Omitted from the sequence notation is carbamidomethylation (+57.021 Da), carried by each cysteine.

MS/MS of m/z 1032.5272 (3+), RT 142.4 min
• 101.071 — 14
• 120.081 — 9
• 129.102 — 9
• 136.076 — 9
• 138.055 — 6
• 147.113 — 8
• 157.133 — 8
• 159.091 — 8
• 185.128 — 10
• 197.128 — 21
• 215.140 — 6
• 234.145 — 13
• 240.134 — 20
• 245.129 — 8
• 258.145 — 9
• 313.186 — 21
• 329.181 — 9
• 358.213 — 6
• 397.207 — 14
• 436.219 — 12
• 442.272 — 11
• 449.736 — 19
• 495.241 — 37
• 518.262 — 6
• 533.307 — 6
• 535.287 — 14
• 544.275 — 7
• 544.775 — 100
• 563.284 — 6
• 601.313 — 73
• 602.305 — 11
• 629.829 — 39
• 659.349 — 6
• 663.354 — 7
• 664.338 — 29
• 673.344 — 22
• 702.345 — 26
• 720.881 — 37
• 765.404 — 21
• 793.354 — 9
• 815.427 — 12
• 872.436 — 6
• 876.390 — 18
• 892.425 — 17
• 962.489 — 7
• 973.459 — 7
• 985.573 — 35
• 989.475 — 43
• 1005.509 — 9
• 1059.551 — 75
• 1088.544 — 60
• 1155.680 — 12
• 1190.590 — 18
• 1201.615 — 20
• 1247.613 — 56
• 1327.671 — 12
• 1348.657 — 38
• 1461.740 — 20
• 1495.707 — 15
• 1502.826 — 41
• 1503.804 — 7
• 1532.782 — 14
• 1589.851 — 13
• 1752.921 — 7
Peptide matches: not identified
Measured neutral mass: 3094.560 Da

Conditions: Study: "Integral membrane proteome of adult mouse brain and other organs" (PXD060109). The biological source of the sample is Mus musculus. Conditions of this sample: genotype: wild type; material: kidney; extract: integral membrane fraction (carbonate-extracted); time: adult. Proteins were subjected to digestion with trypsin.